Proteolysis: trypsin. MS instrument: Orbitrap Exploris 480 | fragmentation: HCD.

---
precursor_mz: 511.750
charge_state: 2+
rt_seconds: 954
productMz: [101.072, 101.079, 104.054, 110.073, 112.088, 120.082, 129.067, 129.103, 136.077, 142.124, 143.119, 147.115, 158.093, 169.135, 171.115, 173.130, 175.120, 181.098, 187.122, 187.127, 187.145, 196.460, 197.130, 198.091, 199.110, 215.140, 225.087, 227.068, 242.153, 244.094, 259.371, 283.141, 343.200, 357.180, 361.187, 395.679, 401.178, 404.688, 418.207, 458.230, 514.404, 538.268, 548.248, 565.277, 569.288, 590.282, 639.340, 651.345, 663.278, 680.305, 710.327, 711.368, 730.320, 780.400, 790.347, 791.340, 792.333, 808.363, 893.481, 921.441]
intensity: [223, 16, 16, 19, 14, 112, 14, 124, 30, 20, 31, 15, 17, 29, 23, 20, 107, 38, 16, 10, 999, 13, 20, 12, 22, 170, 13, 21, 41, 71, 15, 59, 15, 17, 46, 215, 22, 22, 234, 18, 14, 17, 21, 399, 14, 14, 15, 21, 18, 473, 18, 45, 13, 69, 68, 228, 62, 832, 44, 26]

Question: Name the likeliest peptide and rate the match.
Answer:
#1 TLQDFGGER - 99%

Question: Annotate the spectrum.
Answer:
101.072  imm. Q
112.088  imm. R-17
120.082  imm. F
158.093  y1-17
175.120  y1
187.145  a2
197.130  b2-18
215.140  b2
242.153  int. LQ
244.094  int. QD
283.141  y5^2+
343.200  b3
357.180  int. LQD
361.187  y3
395.679  y7-18^2+
401.178  y4-17
404.688  y7^2+
418.207  y4
458.230  b4
548.248  y5-17
565.277  y5
663.278  y6-17
680.305  y6
790.347  y7-18
791.340  y7-17
808.363  y7
921.441  y8

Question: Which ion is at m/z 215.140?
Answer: The annotation at m/z 215.140 is b2, which stands for the first 2 residues (TL), charge 1+.